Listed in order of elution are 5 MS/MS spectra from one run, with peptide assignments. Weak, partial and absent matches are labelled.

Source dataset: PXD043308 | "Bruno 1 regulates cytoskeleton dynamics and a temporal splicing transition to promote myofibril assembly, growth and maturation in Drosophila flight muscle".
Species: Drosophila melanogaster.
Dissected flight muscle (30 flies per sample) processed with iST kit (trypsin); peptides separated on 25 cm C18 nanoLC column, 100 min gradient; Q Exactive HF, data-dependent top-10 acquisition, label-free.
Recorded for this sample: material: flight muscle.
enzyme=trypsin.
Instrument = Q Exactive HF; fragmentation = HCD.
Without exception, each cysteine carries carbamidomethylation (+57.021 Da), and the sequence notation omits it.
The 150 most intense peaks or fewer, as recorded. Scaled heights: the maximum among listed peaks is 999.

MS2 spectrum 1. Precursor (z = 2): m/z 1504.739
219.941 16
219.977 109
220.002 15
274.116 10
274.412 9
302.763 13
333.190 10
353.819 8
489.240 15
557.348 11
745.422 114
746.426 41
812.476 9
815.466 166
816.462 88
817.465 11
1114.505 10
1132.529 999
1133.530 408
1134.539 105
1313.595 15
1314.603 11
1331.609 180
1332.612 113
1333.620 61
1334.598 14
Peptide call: no confident match

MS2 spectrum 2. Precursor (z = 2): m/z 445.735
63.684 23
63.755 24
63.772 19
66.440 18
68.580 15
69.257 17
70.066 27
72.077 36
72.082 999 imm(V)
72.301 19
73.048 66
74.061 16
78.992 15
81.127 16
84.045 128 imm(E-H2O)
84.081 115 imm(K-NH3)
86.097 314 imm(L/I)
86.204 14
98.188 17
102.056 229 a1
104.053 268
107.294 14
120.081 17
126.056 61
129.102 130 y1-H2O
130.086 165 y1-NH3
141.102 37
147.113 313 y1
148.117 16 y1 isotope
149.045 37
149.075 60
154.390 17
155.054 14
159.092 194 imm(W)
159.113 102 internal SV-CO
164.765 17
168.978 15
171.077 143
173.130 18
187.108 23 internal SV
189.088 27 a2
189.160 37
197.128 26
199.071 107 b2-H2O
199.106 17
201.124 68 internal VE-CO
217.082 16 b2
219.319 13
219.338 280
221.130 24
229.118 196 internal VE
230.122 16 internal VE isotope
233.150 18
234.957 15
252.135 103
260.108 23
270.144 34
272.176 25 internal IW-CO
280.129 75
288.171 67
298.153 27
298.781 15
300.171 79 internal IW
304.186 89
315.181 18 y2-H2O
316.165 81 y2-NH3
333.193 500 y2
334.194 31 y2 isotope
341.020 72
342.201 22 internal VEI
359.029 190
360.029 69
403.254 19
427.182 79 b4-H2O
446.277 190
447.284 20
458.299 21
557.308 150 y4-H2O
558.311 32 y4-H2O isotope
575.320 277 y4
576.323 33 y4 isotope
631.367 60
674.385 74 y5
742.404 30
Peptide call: ESVEIWK
Estimated confidence: 0.40

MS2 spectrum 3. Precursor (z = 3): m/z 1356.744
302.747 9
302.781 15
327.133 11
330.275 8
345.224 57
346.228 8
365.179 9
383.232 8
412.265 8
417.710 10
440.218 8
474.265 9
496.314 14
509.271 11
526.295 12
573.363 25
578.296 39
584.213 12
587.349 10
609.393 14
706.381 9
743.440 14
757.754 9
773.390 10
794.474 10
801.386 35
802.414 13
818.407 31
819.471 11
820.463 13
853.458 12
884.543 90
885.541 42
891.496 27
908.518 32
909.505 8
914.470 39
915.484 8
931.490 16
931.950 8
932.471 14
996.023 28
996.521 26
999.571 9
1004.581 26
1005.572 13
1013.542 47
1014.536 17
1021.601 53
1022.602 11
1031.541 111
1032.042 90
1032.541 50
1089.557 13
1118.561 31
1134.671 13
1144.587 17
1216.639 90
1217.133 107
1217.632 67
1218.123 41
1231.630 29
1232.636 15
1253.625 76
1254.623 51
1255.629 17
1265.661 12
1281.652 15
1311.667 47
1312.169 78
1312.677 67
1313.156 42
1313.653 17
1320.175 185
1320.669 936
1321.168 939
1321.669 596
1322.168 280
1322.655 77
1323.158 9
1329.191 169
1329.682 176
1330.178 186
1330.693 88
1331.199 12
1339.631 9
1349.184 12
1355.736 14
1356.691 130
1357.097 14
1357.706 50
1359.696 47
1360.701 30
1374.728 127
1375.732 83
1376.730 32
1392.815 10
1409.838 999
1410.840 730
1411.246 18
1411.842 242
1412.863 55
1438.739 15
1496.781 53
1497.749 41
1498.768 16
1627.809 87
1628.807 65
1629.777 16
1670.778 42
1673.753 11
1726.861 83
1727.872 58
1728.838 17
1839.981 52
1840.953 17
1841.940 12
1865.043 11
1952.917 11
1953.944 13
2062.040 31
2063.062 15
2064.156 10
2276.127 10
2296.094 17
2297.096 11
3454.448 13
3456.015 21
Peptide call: no confident match

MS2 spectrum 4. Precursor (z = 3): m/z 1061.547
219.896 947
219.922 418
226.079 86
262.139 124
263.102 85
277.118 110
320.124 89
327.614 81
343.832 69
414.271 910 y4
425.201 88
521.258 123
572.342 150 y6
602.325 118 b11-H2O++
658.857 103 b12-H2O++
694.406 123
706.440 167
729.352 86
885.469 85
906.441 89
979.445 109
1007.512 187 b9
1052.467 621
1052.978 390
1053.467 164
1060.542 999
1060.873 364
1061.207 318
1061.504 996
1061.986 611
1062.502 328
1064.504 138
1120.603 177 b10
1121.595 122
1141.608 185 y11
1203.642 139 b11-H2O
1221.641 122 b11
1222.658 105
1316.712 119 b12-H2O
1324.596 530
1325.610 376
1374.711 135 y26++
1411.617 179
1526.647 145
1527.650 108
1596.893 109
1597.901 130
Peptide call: HILAESVEQLTLTDTSATMLEQAQGTPGLK
Estimated confidence: 0.60

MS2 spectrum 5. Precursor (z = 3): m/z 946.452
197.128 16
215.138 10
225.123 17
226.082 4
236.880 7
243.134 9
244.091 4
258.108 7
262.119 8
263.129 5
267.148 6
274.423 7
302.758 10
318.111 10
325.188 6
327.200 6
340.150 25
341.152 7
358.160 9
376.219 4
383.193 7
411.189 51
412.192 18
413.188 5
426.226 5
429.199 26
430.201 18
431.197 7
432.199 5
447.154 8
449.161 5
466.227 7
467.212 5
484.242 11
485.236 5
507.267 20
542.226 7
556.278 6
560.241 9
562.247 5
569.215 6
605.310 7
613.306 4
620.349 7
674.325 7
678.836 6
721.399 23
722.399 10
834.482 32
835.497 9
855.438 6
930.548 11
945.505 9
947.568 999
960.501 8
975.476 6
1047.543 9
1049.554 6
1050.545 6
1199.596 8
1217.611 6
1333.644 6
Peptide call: not identified